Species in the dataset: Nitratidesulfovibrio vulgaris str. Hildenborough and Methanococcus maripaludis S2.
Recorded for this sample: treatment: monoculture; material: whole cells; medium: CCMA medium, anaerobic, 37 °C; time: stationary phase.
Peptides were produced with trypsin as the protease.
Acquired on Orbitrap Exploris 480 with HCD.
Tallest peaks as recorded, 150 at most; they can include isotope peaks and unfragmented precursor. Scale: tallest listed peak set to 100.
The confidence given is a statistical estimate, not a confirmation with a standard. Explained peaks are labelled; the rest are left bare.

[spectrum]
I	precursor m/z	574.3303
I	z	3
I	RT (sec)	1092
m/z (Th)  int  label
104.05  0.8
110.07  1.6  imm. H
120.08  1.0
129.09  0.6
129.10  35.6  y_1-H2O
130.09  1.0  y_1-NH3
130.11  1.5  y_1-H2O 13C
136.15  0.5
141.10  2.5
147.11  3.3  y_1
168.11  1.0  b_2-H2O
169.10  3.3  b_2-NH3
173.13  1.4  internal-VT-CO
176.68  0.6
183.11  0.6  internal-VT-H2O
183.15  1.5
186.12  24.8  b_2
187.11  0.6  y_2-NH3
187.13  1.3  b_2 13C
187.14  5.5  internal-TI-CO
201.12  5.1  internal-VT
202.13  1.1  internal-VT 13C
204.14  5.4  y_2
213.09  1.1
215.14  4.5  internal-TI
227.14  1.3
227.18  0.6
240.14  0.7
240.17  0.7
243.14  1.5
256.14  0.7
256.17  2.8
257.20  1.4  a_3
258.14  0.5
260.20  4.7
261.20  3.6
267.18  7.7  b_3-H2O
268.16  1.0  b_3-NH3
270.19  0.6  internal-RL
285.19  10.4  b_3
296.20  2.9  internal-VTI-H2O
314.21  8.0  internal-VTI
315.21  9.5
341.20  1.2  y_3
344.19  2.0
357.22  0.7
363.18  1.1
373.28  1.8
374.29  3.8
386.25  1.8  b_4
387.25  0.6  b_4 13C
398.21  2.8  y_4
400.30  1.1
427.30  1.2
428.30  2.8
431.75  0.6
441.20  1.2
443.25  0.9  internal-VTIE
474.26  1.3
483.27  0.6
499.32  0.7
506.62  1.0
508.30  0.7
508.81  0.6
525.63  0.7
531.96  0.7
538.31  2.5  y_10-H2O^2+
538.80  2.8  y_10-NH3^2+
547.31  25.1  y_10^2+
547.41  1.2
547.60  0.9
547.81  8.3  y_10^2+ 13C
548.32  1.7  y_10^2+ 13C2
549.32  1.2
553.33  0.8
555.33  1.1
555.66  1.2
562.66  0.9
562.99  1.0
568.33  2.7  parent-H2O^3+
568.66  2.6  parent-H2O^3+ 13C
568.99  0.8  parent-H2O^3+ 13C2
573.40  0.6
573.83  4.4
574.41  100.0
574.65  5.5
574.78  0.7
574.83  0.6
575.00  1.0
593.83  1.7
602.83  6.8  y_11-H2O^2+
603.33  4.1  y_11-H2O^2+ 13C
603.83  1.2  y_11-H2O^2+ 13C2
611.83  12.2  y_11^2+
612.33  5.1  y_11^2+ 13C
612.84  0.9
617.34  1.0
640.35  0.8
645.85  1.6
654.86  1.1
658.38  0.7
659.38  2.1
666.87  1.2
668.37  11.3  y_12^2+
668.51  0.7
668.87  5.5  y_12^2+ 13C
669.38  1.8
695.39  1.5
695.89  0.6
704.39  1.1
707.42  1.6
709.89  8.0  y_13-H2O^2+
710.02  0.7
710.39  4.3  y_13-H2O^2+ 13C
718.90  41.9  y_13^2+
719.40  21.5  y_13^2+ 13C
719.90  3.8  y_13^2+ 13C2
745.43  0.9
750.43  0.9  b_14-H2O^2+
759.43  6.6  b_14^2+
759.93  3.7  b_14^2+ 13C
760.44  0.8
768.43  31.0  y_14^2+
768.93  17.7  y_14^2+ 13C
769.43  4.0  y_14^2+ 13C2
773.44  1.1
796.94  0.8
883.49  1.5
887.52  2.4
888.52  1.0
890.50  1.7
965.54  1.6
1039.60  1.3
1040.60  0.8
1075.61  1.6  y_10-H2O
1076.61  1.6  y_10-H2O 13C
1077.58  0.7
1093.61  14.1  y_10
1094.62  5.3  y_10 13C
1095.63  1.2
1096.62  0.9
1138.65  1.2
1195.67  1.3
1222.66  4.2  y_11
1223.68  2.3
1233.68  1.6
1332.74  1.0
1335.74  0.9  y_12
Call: GKVTIEPLSRLEGHGK
Probability correct: 0.99
Elemental formula: C75H129N23O23
Calculated monoisotopic mass: 1719.9632 Da
Mass error: +3.4 ppm
Matched intensity: 64%
Backbone bonds with an ion: 9 of 15
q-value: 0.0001
Source protein: F420-non-reducing hydrogenase subunit alpha (vhuA, Q6LWL5)
Protein's organism: Methanococcus maripaludis
Observed mass: 1719.969 Da
Stretches of unproven order: G1-K2, P7-E12